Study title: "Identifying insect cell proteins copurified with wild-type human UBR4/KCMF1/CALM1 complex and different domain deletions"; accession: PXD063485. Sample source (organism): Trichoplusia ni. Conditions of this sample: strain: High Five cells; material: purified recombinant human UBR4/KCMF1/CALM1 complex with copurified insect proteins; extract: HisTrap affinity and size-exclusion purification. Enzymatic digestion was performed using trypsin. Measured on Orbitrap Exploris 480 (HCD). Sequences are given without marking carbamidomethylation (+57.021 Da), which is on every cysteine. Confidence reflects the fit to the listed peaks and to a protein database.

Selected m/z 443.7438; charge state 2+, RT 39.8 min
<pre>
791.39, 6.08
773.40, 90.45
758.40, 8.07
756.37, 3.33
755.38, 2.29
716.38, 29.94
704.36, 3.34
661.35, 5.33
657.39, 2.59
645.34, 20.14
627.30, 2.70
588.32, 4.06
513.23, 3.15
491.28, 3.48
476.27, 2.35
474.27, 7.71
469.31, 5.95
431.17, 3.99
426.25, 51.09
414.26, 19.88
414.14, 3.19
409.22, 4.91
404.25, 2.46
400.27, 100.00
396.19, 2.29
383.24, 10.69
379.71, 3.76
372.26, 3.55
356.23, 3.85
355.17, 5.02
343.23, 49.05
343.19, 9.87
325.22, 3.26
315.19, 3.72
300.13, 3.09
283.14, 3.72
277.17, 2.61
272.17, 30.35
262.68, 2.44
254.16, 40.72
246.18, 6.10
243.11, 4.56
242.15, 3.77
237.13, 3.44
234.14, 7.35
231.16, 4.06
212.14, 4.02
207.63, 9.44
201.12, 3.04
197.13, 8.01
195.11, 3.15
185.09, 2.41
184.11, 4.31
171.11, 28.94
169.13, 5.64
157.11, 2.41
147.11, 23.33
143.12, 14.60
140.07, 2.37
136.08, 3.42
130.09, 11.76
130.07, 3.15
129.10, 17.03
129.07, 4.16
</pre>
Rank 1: LGAGNMPVK, firm, 99%
Modified residues: none
Formula: C38H67N11O11S
Precursor mass error: -1.3 ppm
Backbone bonds with an ion: 8 of 8
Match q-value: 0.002
Source protein: Host cell factor 1 (LOC113499867, A0A7E5W6G8)
Residues: 572-580
Species: Trichoplusia ni
Observed mass: 885.473 Da
Fragment ions:
mz,ion
773.40,y8
343.23,y3
716.38,y7
171.11,b2
147.11,y1
645.34,y6
129.10,y1-H2O
143.12,a2
130.09,y1-NH3
474.27,y4
246.18,y2
243.11,int. AGN
588.32,y5
242.15,b3
756.37,y8-NH3
325.22,y3-H2O
300.13,int. GAGN
396.19,b5-NH3